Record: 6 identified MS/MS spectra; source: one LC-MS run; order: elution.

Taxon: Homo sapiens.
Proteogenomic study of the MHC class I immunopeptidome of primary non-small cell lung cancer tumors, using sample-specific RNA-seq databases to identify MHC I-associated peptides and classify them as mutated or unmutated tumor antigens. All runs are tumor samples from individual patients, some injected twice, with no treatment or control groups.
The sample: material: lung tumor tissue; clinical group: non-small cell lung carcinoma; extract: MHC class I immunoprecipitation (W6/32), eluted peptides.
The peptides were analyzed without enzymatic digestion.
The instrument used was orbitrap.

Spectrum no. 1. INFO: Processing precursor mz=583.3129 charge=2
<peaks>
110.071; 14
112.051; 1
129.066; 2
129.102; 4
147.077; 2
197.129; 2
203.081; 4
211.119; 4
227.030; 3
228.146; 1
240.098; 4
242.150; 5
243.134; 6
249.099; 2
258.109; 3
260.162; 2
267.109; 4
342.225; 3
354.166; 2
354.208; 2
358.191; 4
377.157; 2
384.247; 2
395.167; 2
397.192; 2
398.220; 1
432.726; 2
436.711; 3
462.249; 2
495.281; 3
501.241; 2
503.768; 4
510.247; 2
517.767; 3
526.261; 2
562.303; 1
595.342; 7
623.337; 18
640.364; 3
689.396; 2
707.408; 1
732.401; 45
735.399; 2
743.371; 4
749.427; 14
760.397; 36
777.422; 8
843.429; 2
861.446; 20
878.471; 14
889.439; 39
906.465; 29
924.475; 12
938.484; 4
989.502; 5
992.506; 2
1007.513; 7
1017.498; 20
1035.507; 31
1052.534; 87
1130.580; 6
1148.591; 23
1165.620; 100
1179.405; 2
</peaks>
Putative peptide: ARRQQHEQL, confident
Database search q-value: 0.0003
Protein match: Microtubule-actin cross-linking factor 1, isoforms 1/2/3/4/5 (MACF1, Q9UPN3)
Precursor neutral mass: 1164.611 Da
Peak labels: 110.071 -> H immonium; 211.119 -> b2-NH3; 228.146 -> b2; 242.150 -> y2-H2O; 243.134 -> y2-NH3; 260.162 -> y2; 377.157 -> int QHE-H2O; 384.247 -> b3; 395.167 -> int QHE; 495.281 -> b4-NH3; 517.767 -> b8²⁺; 526.261 -> y4; 623.337 -> b5-NH3; 640.364 -> b5; 749.427 -> a6; 760.397 -> b6-NH3; 777.422 -> b6; 878.471 -> a7; 889.439 -> b7-NH3; 906.465 -> b7; 938.484 -> y7; 1017.498 -> b8-NH3; 1165.620 -> precursor

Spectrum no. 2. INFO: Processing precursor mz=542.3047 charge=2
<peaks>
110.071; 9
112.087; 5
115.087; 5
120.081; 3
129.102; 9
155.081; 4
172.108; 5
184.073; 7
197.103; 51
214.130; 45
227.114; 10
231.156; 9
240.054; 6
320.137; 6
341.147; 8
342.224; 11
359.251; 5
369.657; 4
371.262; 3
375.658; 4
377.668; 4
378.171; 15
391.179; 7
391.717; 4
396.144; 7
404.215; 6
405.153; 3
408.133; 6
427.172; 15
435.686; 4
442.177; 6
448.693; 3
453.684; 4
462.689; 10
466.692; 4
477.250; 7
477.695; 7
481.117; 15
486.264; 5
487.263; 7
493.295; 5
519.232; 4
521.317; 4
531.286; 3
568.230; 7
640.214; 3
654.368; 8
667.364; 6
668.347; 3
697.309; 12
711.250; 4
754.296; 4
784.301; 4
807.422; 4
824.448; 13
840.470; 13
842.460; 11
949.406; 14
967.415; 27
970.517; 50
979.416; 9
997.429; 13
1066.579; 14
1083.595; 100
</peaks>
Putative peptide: SRSVTHRQL, fairly confident
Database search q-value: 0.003
Protein match: Serine-protein kinase ATM (ATM, Q13315)
Precursor neutral mass: 1082.595 Da
Peak labels: 110.071 -> H immonium; 112.087 -> R-NH3 immonium; 227.114 -> b2-NH3; 404.215 -> b7-NH3²⁺; 531.286 -> b5; 654.368 -> y5; 668.347 -> b6; 807.422 -> b7-NH3; 824.448 -> b7; 840.470 -> y7; 1083.595 -> precursor

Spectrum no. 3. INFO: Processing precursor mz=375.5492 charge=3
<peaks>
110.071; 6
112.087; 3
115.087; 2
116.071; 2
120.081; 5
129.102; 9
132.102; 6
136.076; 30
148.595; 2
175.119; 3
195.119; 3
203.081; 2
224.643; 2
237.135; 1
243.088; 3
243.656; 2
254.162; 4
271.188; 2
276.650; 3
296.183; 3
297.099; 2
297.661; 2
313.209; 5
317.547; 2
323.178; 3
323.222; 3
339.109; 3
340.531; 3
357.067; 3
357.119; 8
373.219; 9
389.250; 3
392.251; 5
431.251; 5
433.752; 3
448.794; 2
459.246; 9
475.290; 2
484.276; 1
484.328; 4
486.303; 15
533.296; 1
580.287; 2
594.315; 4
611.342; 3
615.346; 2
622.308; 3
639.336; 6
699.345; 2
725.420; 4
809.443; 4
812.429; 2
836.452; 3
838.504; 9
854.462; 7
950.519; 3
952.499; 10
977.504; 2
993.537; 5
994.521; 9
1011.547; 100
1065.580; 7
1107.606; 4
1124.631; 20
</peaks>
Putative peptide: RRYYPTRL, confident
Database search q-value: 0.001
Protein match: General transcription factor IIH subunit 4 (GTF2H4, Q92759)
Precursor neutral mass: 1123.626 Da
Peak labels: 112.087 -> R-NH3 immonium; 132.102 -> y1; 136.076 -> Y immonium; 148.595 -> b2-NH3²⁺; 243.656 -> y4²⁺; 296.183 -> b2-NH3; 313.209 -> b2; 389.250 -> y3; 459.246 -> b3-NH3; 486.303 -> y4; 580.287 -> int RYYP; 611.342 -> a4; 622.308 -> b4-NH3; 639.336 -> b4; 812.429 -> y6; 950.519 -> y7-H2O; 993.537 -> b7; 1124.631 -> precursor

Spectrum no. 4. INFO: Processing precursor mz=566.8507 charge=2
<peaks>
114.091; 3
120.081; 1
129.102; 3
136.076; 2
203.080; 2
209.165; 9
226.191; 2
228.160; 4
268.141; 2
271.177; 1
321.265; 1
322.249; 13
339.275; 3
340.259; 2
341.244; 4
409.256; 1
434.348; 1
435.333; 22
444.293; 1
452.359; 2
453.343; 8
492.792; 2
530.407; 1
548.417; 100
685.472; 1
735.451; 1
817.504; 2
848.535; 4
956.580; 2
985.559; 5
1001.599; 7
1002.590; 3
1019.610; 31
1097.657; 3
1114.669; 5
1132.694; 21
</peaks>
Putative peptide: QRYKLGVRL, fairly confident
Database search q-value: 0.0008
Protein match: Retinoblastoma-associated protein (RB1, P06400)
Precursor neutral mass: 1131.687 Da
Peak labels: 114.091 -> y1-H2O; 136.076 -> Y immonium; 268.141 -> b2-NH3; 271.177 -> y2-NH3; 444.293 -> y4; 492.792 -> b8-NH3²⁺; 685.472 -> y6; 848.535 -> y7; 1001.599 -> b8; 1132.694 -> precursor

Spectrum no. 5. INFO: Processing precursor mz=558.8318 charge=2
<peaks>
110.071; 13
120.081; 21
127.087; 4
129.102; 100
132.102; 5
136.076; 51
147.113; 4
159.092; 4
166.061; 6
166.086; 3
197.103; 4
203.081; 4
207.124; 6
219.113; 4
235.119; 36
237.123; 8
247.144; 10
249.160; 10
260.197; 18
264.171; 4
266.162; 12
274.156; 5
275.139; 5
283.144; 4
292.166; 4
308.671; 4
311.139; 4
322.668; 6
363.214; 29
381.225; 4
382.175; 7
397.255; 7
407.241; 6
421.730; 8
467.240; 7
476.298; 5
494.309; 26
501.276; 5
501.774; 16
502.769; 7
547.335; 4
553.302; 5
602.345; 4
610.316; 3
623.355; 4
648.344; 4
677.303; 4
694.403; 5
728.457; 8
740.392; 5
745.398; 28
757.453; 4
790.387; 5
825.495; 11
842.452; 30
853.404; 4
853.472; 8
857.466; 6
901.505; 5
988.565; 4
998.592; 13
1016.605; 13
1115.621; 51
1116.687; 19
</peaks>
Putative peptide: KYFALPHKI, confident
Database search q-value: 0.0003
Protein match: Terminal uridylyltransferase 7 (TUT7, Q5VYS8)
Precursor neutral mass: 1115.649 Da
Peak labels: 110.071 -> H immonium; 120.081 -> F immonium; 132.102 -> y1; 136.076 -> Y immonium; 260.197 -> y2; 264.171 -> a2; 274.156 -> b2-H2O; 275.139 -> b2-NH3; 292.166 -> b2; 363.214 -> int PHK; 382.175 -> int YFA; 397.255 -> y3; 476.298 -> y4-H2O; 494.309 -> y4; 623.355 -> b5; 825.495 -> y7; 857.466 -> b7; 988.565 -> y8

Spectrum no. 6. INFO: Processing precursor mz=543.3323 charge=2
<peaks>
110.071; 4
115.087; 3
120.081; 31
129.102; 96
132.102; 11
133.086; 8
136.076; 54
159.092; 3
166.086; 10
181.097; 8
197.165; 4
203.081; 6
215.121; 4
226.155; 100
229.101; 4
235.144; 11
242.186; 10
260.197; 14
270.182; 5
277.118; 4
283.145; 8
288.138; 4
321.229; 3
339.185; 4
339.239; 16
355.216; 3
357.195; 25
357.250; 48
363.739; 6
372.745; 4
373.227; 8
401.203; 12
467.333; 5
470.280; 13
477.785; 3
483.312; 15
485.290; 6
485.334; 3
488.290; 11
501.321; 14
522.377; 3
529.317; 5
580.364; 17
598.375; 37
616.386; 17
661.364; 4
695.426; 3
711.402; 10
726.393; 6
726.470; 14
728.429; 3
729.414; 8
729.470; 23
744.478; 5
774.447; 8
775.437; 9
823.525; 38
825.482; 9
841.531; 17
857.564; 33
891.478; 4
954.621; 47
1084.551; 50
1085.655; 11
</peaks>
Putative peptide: MPKIKMPKI, confident
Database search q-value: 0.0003
Protein match: Neuroblast differentiation-associated protein AHNAK (AHNAK, Q09666)
Precursor neutral mass: 1084.650 Da
Peak labels: 132.102 -> y1; 229.101 -> b2; 242.186 -> y2-H2O; 260.197 -> y2; 339.185 -> b3-H2O; 339.239 -> y3-H2O; 357.195 -> b3; 357.250 -> y3; 373.227 -> int IKM; 467.333 -> int PKIK; 470.280 -> b4; 477.785 -> b8²⁺; 485.290 -> int KMPK; 488.290 -> y4; 501.321 -> int KIKM; 580.364 -> b5-H2O; 598.375 -> b5; 616.386 -> y5; 695.426 -> int PKIKMP; 711.402 -> b6-H2O; 729.414 -> b6; 729.470 -> y6; 857.564 -> y7; 954.621 -> y8; 1085.655 -> precursor